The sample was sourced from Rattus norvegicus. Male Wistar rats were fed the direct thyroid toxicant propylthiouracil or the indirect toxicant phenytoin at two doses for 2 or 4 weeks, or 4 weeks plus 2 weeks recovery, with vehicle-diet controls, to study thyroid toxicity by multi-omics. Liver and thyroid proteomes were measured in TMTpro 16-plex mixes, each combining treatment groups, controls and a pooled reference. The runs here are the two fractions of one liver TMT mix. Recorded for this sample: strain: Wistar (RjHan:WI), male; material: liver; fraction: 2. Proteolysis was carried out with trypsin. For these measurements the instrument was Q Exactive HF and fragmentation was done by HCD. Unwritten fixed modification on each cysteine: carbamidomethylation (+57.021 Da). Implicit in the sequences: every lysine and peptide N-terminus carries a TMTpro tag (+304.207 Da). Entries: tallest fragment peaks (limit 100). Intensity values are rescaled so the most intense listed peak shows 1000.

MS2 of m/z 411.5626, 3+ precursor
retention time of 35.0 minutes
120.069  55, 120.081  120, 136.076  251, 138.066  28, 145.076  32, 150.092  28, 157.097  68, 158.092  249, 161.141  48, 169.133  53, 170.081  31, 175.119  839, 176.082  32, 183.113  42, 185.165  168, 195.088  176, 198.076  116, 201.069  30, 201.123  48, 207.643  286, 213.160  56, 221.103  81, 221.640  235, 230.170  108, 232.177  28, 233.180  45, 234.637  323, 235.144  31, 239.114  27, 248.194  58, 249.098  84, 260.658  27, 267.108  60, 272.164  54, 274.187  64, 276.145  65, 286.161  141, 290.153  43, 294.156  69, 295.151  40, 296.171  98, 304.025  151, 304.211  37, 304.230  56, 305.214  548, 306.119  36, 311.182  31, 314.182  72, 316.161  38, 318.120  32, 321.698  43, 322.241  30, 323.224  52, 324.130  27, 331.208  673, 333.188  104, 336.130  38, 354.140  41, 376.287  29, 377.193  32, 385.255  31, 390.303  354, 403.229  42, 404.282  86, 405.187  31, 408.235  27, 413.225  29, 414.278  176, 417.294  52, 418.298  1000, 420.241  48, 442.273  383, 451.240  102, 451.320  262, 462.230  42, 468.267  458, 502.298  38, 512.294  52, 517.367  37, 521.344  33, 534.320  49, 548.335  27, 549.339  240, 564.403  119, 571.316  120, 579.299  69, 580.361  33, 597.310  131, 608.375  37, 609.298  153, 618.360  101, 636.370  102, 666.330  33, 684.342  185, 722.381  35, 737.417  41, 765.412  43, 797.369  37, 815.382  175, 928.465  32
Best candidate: LMSEHGVR
Est. probability: 0.99
Modified residues: only the fixed ones; Calculated monoisotopic mass: 1231.6668 Da; Intensity explained: 57%; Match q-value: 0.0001; Protein match: Succinate--CoA ligase [GDP-forming] subunit beta, mitochondrial (Suclg2, A0A8I6AHY6); Residues: 58-65; Protein's organism: Rattus norvegicus; Precursor neutral mass: 1231.666 Da; Stretches of unproven order: none
Identified fragments:
internal GV 157.097
y1-NH3 158.092
y1 175.119
internal HG 195.088
y4++ 234.637
internal EH-CO 239.114
internal EH-H2O 249.098
internal EH 267.108
y2 274.187
y5-H2O++ 290.153
internal HGV 294.156
whole tag 305.214
internal EHG-H2O 306.119
y3-NH3 314.182
internal EHG 324.130
y3 331.208
internal SEH-H2O 336.130
internal SEH 354.140
a1 390.303
b1 418.298
y4-NH3 451.240
y4 468.267
a2 521.344
b2 549.339
y5-H2O 579.299
y5 597.310
a3 608.375
b3-H2O 618.360
b3 636.370
y6-H2O 666.330
y6 684.342
a4 737.417
b4 765.412
y7-H2O 797.369
y7 815.382